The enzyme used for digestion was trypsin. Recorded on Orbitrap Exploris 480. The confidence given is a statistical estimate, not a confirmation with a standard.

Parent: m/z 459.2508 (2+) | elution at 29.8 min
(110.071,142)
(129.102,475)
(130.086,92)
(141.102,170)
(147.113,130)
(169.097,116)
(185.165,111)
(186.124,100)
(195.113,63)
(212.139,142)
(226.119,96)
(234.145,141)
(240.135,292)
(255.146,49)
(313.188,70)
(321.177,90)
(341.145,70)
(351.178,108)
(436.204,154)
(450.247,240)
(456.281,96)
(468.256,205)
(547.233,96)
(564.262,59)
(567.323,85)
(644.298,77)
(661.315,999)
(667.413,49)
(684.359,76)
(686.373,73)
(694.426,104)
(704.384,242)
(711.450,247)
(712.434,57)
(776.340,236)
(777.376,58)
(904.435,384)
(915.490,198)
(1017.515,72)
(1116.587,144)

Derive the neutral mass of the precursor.
That works out to 916.487 Da: (m/z − 1.00728) × 2.

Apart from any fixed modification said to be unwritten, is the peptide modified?
No, there is none to report.

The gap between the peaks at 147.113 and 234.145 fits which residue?
Difference 87.032, in line with serine (S) (residue mass 87.032).

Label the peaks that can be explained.
immonium H = 110.071, y1-H2O = 129.102, y1-NH3 = 130.086, y1 = 147.113, a3 = 186.124, y4-NH3(2+) = 226.119, y2 = 234.145, b4 = 351.178, b5 = 450.247, y4 = 468.256, y5 = 567.323, b7 = 684.359, y6-H2O = 686.373, y6 = 704.384

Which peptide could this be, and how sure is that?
{"GGVHVPHSK": "high, 99%"}